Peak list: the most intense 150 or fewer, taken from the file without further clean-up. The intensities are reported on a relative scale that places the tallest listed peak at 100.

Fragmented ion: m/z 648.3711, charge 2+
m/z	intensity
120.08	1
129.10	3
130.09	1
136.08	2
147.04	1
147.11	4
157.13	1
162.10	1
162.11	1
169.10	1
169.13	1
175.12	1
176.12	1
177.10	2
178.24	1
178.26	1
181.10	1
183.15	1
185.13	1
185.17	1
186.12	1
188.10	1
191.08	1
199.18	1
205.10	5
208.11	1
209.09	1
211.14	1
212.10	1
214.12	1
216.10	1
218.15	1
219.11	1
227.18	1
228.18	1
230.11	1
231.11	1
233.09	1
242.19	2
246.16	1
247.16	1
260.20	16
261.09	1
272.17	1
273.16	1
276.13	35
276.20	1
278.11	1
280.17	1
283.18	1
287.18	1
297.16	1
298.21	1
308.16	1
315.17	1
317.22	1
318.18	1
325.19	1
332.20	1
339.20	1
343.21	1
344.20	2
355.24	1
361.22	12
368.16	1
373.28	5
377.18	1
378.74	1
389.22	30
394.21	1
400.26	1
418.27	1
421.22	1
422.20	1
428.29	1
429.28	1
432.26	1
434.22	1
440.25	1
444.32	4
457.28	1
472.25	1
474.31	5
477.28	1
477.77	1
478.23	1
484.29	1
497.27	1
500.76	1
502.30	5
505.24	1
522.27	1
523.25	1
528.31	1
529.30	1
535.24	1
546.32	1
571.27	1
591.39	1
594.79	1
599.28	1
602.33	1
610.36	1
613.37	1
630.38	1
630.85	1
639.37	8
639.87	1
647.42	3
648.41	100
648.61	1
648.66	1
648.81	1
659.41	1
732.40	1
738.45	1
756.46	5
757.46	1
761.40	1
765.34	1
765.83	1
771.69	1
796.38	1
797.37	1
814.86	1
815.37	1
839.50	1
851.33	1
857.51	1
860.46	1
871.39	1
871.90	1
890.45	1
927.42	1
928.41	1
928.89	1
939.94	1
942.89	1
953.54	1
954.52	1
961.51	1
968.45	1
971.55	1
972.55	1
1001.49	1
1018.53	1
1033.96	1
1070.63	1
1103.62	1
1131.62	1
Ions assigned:
- y(1)-18, 129.10
- y(1)-17, 130.09
- y(1), 147.11
- b(2)-18, 208.11
- b(2)-17, 209.09
- y(2)-18, 242.19
- y(2), 260.20
- int(VNT-18), 297.16
- b(3)-17, 308.16
- int(VNT), 315.17
- y(3), 317.22
- b(3), 325.19
- int(PLQ), 339.20
- y(7)^2+, 378.74
- y(4)-18, 400.26
- y(4), 418.27
- b(4)-18, 421.22
- int(TPLQ), 440.25
- y(9)-18^2+, 477.28
- y(9)-17^2+, 477.77
- int(PLQTG), 497.27
- b(5)-18, 522.27
- b(5)-17, 523.25
- y(5)-18, 528.31
- y(5)-17, 529.30
- y(5), 546.32
- precursor-18^2+, 639.37
- precursor-18^2+ iso1, 639.87
- y(6), 659.41
- b(7)-18, 732.40
- y(7)-18, 738.45
- y(7), 756.46
- y(7) iso1, 757.46
- y(8)-18, 839.50
- y(8), 857.51
- b(8)-18, 860.46
- y(9)-18, 953.54
- y(9)-17, 954.52
- b(9)-18, 961.51
- y(9), 971.55
- y(9) iso1, 972.55
- b(10)-18, 1018.53
- y(10), 1070.63
- b(11)-18, 1131.62
Putative peptide: QPVNTPLQTGLK (almost certain)
PTMs: none
Calculated monoisotopic mass: 1294.7245 Da
Precursor mass error: +2.4 ppm
Intensity explained: 19%
Bonds covered: 10 of 11
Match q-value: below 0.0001
Neutral mass: 1294.728 Da
Residues the ladder does not order: Q1-P2

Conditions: Sample source (organism): Moorella thermoacetica ATCC 39073. Experimental condition: strain: ATCC 39073. Protein digestion was performed with trypsin. Fragmentation by HCD; spectra measured on Orbitrap Fusion Lumos.